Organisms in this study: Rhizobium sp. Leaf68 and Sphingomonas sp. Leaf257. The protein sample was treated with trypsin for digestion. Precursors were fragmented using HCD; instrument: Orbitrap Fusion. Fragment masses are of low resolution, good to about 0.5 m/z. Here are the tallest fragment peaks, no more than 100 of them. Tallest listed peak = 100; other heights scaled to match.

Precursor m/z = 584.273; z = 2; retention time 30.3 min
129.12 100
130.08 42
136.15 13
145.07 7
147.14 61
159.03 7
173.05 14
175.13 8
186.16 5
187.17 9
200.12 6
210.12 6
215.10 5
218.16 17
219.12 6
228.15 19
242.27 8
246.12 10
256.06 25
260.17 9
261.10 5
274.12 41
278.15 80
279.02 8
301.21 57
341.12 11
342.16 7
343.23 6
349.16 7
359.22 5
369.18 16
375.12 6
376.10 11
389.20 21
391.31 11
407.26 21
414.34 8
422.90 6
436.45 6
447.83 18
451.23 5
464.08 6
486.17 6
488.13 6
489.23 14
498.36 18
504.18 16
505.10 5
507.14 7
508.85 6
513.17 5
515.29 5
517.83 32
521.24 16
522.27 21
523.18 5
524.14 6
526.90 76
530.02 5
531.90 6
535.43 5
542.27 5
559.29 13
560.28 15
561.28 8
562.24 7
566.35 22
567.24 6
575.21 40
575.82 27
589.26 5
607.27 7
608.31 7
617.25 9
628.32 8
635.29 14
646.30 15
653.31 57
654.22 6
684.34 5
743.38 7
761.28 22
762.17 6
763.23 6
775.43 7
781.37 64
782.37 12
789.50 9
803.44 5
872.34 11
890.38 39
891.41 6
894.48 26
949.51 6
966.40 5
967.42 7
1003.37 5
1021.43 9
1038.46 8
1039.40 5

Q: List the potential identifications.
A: DGTLKMDEMK (confidence 0.99)

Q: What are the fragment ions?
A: y1-H2O = 129.12, y2 = 278.15, y9++ = 526.90, y6 = 781.37, y1 = 147.14, y5 = 653.31, b3 = 274.12, p-H2O++ = 575.21, b8 = 890.38, y7 = 894.48, b3-H2O = 256.06, b7 = 761.28, y3-H2O = 389.20, y4 = 522.27, y3 = 407.26, y7++ = 447.83, y8++ or b5-NH3 = 498.36, y4-H2O = 504.18, b4-H2O = 369.18, b6 = 646.30, y5-H2O = 635.29, b2 = 173.05, y6 iso1 = 782.37, b8-H2O = 872.34, y6++ = 391.31, a3 = 246.12, b9 = 1021.43, y2-H2O = 260.17, b6-H2O = 628.32, a2 = 145.07, b7-H2O = 743.38, b8 iso1 = 891.41, y5 iso1 = 654.22, b7 iso1 = 762.17, b9-H2O = 1003.37, b5 = 515.29, a4 = 359.22, y4-H2O iso1 = 505.10, y4 iso1 = 523.18

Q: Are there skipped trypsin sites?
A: After K5; 1 in total.

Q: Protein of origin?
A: Dihydrolipoyllysine-residue succinyltransferase component of 2-oxoglutarate dehydrogenase complex (NS258_14230, A0A147J674, Sphingomonas sanguinis), residues 317 to 326; it is shared, with other genes numbering 4.

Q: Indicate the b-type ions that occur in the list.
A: b2, b3, b5, b6, b7, b8 and b9.

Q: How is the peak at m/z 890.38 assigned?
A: At m/z 890.38: b8, corresponding to the first 8 residues (DGTLKMDE), charge 1+.